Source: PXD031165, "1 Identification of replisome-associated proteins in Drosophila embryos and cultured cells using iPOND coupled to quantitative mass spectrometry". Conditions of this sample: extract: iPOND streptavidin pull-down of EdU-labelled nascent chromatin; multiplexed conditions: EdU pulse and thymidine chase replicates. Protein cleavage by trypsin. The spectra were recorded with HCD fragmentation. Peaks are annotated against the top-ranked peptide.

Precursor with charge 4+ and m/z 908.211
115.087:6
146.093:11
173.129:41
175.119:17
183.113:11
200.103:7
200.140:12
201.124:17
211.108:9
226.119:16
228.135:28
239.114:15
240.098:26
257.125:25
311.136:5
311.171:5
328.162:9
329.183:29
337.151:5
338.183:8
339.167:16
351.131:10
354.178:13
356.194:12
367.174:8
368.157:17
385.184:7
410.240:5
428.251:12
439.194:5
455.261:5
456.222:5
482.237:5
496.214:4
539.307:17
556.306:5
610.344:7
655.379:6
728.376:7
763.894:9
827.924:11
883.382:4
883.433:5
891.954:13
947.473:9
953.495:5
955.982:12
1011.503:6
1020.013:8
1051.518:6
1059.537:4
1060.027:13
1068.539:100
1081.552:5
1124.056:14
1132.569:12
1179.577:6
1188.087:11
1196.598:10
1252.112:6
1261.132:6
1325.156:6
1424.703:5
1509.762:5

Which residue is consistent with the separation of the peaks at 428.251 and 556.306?
The spacing comes out at 128.055. That corresponds to glutamine (Q), residue mass 128.059.

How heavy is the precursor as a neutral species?
Mass (neutral) 3628.815 Da, computed as (m/z − 1.00728) × 4.

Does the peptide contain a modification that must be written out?
Nope.

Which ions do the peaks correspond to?
mz,ion
175.119,y1
728.376,y12 2+
763.894,y13 2+
827.924,y14 2+
891.954,y15 2+
955.982,y16 2+
1020.013,y17 2+
1068.539,y18 2+
1132.569,y19 2+
1196.598,y20 2+
883.433,y22 3+
201.124,b2
329.183,b3
428.251,b4
556.306,b5
655.379,b6
539.307,y4-NH3
610.344,y5-NH3
953.495,y8-NH3
1081.552,y9-NH3
1509.762,y13-NH3
947.473,y16-NH3 2+
1011.503,y17-NH3 2+
1059.537,y18-H2O 2+
1060.027,y18-NH3 2+
1124.056,y19-NH3 2+
1188.087,y20-NH3 2+
1252.112,y21-NH3 2+
183.113,b2-H2O
311.171,b3-H2O
410.240,b4-H2O
173.129,a2
200.103,internal QA
200.140,internal VQ-CO
226.119,internal QP
228.135,internal VQ
257.125,internal QQ
328.162,internal QAQ
354.178,internal QQP
356.194,internal QVQ
385.184,internal QQQ
455.261,internal VQVQ
456.222,internal QAQQ
482.237,internal QQQP

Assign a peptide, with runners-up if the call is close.
TVQVQVQAQQQQQPQQQQATQQQSQQAPQRR
Match confidence: 0.99

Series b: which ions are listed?
b2, b3, b4, b5 and b6.

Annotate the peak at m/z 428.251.
m/z 428.251 = b4; the first 4 residues (TVQV), charge 1+.

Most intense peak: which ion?
You are looking at y18 2+ at m/z 1068.539, which corresponds to the last 18 residues (PQQQQATQQQSQQAPQRR), charge 2+.